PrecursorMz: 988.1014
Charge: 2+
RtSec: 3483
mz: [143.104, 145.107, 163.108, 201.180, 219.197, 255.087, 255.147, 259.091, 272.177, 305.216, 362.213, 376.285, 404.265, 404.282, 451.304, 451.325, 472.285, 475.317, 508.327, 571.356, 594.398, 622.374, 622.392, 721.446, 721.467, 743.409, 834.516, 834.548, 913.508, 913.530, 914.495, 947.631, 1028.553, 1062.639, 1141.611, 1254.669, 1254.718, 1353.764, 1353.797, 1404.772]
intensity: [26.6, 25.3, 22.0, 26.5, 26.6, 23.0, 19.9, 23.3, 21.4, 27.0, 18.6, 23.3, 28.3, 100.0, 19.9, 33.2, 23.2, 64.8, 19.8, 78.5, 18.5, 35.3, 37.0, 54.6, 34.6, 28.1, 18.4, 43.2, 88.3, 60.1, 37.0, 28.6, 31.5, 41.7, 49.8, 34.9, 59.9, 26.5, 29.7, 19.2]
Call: [iTRAQ8plex]-VAFVLIDGLGDVSLPR, firm, 99%
Molecular formula: C84[13C]7H151N22[15N]O25
Theoretical neutral mass: 1974.1457 Da
Precursor error: +21.5 ppm
Matched intensity: 59%
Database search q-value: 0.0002
Taxon: Arachis hypogaea
Measured neutral mass: 1974.188 Da
Order not fixed by the main ion series: G8-L9, G10-D11, S13-L14, P15-R16
Fragment annotation: y2-NH3 = 255.147, y2 = 272.177, a1 = 376.285, b1 = 404.282, y4 = 472.285, b2 = 475.317, y5 = 571.356, a3 = 594.398, b3 = 622.392, b4 = 721.446, y7 = 743.409, b5 = 834.548, y9 = 913.508, b6 = 947.631, y10 = 1028.553, b7 = 1062.639, y11 = 1141.611, y12 = 1254.718, y13 = 1353.764

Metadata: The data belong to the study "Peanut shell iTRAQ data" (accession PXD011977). Organism: Arachis hypogaea. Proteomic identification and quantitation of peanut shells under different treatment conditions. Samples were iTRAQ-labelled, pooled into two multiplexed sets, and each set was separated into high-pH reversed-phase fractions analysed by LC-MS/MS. The sample: run type: fraction series; material: shell; extract: high-pH reversed-phase peptide fraction; itraq channels: mixed treatment conditions. Cleavage enzyme: trypsin. Spectra were acquired on TripleTOF 5600.